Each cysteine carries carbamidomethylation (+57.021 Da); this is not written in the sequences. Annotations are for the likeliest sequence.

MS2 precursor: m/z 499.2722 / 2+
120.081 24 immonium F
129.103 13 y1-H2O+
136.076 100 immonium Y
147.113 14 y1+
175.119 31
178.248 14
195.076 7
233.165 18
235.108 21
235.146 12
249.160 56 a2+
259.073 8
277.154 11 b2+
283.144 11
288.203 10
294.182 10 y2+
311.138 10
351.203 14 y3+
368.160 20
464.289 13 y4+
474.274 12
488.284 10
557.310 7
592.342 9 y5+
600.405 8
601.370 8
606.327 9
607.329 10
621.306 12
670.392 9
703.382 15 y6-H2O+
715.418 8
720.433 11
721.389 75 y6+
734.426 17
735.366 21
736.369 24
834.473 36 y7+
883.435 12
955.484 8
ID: YLEQLGFK
Confidence: secure
Close rivals: none in contention
Precursor mass error: +1.8 ppm; Bonds covered: 7 of 7; Observed mass: 996.530 Da; Order not fixed by the main ion series: none

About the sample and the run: The biological source of the sample is Moorella thermoacetica ATCC 39073. Conditions of this sample: strain: ATCC 39073. The digestion used trypsin. The spectra come from Orbitrap Fusion Lumos, and fragmentation was by HCD.